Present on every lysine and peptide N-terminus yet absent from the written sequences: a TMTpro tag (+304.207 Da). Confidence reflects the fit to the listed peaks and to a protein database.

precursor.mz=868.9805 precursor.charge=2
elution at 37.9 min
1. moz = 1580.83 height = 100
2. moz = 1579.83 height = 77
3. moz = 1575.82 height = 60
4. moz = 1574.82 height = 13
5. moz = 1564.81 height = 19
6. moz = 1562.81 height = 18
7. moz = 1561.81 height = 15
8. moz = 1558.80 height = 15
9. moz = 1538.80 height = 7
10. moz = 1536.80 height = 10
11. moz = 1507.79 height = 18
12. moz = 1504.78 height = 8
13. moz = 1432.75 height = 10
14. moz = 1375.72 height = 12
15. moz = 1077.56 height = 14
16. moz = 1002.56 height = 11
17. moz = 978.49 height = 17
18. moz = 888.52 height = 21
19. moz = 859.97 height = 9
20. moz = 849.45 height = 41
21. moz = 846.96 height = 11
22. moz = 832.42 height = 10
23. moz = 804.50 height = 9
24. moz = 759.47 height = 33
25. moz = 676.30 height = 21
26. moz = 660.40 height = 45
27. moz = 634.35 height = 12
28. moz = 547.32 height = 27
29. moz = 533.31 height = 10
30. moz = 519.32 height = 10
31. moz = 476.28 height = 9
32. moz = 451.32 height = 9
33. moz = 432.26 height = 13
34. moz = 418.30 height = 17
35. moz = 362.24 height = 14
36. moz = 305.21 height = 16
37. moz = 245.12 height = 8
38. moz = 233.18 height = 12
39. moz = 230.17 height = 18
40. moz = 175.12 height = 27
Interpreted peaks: y1 = 175.12, y4 = 432.26, y5 = 533.31, y6 = 634.35, y8 = 849.45, y9 = 978.49, y10 = 1077.56, y14 = 1375.72, b1 = 362.24, b3 = 476.28, b4 = 547.32, b5 = 660.40, b6 = 759.47, b7 = 888.52, b8 = 1002.56, y2-NH3 = 245.12, y8-NH3 = 832.42, a4 = 519.32, parent-H2O²⁺ = 859.97, whole tag = 305.21
Top candidate: GGGALVENTTTGLSR [0.99]
Molecular formula: C66[13C]7H126N20[15N]2O26 | Calculated mass: 1735.9389 Da | Mass error: +4.3 ppm | Matched intensity: 43% | Backbone bonds with an ion: 11 of 14 | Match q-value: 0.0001 | From protein: N-acetyltaurine hydrolase (Pter, Q60866) | Residues: 91-105 | Residues the ladder does not order: G12-S14

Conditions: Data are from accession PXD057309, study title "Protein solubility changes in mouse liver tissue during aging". Sample organism: Mus musculus. Recorded for this sample: run type: fraction series; material: liver; fraction: 31. Digest: trypsin. The instrument in this experiment was Orbitrap Exploris 480; ions were fragmented by HCD.